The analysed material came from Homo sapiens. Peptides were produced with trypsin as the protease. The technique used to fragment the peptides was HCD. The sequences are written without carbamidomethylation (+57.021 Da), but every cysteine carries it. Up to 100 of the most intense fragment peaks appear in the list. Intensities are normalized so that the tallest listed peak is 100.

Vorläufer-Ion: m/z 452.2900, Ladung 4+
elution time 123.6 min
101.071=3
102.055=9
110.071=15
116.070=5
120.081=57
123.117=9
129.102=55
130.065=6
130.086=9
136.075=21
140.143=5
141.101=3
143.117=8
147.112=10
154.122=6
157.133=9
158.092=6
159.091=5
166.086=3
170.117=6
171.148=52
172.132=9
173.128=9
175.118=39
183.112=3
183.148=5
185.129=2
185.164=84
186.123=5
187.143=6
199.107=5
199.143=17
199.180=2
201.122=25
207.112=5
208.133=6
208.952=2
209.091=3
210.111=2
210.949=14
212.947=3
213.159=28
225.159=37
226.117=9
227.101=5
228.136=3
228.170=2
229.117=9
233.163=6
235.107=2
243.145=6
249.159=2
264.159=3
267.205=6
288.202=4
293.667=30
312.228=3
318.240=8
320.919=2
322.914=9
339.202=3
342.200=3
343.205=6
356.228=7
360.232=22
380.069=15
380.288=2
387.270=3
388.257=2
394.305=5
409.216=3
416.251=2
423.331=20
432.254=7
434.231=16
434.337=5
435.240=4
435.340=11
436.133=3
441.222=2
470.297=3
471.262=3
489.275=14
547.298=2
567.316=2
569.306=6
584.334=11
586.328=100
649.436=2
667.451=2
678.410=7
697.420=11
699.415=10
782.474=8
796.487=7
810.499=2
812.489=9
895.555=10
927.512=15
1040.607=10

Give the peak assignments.
175.118 y1+, 360.232 y3+, 489.275 y4+, 586.328 y5+, 293.667 y5++, 699.415 y6+, 812.489 y7+, 927.512 y8+, 1040.607 y9+, 213.159 b2+, 312.228 b3+, 158.092 y1-NH3+, 343.205 y3-NH3+, 471.262 y4-H2O+, 569.306 y5-NH3+, 185.164 a2+, 342.200 int(IDL), 356.228 int(LNK), 470.297 int(KIDL), 102.055 immonium E

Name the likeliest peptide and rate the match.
{"LVVVLNKIDLLPEGKR": "90%"}

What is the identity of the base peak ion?
That's y5+ at m/z 586.328, in other words the last 5 residues (PEGKR), charge 1+.

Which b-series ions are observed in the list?
b2 and b3.

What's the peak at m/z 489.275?
The m/z 489.275 peak is y4+, meaning the last 4 residues (EGKR), charge 1+.